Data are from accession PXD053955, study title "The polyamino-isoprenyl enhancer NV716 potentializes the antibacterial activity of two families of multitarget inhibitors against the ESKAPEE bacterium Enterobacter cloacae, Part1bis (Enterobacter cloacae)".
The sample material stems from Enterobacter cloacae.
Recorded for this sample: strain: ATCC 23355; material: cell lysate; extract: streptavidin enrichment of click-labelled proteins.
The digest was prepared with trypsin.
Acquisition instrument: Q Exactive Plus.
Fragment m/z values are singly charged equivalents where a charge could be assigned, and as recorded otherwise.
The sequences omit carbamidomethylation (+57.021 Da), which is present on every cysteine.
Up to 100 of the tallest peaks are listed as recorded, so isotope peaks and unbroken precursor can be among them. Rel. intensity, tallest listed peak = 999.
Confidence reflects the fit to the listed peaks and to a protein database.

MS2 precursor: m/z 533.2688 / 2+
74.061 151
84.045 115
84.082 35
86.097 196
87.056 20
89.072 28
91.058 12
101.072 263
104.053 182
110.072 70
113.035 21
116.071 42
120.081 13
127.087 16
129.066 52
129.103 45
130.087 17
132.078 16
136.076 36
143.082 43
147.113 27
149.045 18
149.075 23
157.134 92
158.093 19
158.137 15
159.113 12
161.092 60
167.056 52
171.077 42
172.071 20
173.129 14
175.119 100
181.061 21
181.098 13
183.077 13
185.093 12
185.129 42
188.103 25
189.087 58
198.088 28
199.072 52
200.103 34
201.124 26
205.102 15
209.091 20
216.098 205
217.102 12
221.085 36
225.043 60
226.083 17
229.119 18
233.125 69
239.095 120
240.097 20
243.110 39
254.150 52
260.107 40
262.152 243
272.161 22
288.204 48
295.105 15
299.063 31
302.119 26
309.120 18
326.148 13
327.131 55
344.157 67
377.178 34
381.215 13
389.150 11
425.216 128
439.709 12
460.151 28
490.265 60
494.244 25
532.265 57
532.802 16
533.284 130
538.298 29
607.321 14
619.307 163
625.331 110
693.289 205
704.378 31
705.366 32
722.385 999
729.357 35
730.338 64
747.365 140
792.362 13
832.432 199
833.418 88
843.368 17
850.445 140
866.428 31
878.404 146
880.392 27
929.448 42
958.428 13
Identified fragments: 74.061 a1; 84.045 immonium Q-NH3; 86.097 immonium L/I; 87.056 immonium N; 101.072 immonium Q; 136.076 immonium Y; 158.093 y1-NH3; 173.129 int. SL-CO; 175.119 y1; 185.093 int. PS; 188.103 a2; 198.088 b2-H2O; 199.072 b2-NH3; 201.124 int. SL; 216.098 b2; 217.102 b2 M+1; 243.110 int. NQ; 262.152 y2; 326.148 b3-H2O; 327.131 b3-NH3; 344.157 b3; 425.216 y3; 538.298 y4; 607.321 y5-H2O; 625.331 y5; 704.378 y6-H2O; 722.385 y6; 832.432 y7-H2O; 833.418 y7-NH3; 850.445 y7
Match: TNQPSLYSR
Confidence: very strong
Chemical formula: C45H72N14O16; Cleavages seen: 7 of 8; Residues whose order the peaks leave open: T1-N2